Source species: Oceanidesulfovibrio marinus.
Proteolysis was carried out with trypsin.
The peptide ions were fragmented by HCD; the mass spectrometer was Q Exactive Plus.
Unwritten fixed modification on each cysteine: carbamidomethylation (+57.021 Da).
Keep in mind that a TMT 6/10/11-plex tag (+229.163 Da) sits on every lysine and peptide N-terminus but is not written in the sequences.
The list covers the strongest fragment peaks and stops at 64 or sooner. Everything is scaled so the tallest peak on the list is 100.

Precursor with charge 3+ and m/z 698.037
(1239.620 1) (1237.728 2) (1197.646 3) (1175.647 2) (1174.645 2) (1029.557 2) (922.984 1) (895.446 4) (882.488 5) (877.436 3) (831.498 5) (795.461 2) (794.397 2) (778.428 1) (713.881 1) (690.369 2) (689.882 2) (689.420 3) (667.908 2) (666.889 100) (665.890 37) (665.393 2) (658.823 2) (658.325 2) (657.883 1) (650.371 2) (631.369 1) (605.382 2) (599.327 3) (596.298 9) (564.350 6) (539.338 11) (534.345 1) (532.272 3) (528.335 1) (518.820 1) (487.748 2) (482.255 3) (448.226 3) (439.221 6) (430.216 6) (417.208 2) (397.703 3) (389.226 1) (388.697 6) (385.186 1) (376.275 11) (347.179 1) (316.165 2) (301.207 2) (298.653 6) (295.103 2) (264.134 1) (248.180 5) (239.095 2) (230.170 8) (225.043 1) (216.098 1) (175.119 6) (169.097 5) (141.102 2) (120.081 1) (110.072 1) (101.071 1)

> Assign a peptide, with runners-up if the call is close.
* DHNPTTPAFSQQYK (confidence 99%)

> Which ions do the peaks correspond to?
101.071 immonium Q; 110.072 immonium H; 120.081 immonium F; 230.170 tag ion; 298.653 b3(2+); 316.165 PAF internal; 347.179 b4(2+); 376.275 y1; 388.697 b5-H2O(2+); 397.703 b5(2+); 439.221 b6-H2O(2+); 448.226 b6(2+); 482.255 b2; 487.748 b7-H2O(2+); 532.272 b8(2+); 539.338 y2; 596.298 b3; 599.327 y8(2+); 650.371 y3-NH3; 778.428 y4-NH3; 794.397 b5; 795.461 y4; 877.436 b6-H2O; 882.488 y5; 895.446 b6; 1029.557 y6; 1197.646 y8

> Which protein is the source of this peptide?
peptide-methionine (S)-S-oxide reductase (E8L03_05295, A0ABX6NCQ2), residues 48 to 61.

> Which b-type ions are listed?
b2, b3, b4, b5, b6 and b8.